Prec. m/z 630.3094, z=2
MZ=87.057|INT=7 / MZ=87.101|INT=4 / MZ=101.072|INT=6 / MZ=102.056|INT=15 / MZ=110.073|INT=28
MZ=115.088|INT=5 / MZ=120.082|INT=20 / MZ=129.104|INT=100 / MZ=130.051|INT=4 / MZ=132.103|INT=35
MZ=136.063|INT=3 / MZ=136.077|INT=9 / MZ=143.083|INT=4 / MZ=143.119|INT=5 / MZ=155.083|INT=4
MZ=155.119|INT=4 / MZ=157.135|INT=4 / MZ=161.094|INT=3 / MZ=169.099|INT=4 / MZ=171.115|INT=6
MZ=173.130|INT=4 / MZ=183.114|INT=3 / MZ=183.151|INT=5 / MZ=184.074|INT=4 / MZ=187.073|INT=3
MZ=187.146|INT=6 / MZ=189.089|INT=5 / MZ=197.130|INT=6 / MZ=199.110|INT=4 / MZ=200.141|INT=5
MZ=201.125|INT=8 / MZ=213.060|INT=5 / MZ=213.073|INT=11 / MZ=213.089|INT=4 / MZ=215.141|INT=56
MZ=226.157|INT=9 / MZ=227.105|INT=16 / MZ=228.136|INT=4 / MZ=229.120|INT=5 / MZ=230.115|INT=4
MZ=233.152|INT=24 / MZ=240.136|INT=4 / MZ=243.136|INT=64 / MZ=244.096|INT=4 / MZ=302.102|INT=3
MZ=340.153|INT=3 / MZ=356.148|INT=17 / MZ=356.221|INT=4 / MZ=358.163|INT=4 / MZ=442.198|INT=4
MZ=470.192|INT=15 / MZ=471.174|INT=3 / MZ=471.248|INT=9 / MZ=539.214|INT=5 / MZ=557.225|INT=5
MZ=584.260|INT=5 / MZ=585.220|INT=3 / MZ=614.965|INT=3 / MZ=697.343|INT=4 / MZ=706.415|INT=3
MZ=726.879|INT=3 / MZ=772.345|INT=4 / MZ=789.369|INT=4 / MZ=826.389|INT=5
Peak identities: 132.10 is y1 | 233.15 is y2 | 789.37 is y7 | 243.14 is b2 | 356.22 is b3 | 471.25 is b4 | 697.34 is b6 | 826.39 is b7 | 772.35 is y7-NH3 | 215.14 is a2 | 340.15 is int(ELD-H2O) | 356.15 is int(PEE) | 358.16 is int(ELD) | 470.19 is int(PEEN) | 471.17 is int(DPEE) | 557.23 is int(PEENS) | 87.06 is Imm-N | 102.06 is Imm-E
What it could be:
  LELDPEENSTL - confident, 99%
Modified residues: none
Molecular formula: C53H86N12O23
Mass error: +9.0 ppm
Backbone bonds with an ion: 7 of 10
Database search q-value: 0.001
Protein's organism: Homo sapiens
Neutral mass: 1258.604 Da

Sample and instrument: Sample species: Homo sapiens. Recorded for this sample: strain: HAP1; material: cultured cells; extract: HLA class I immunopeptides (W6/32 immunoprecipitation). Take into account that no protease digestion was applied to these peptides. Acquisition details: instrument Q Exactive HF, fragmentation HCD.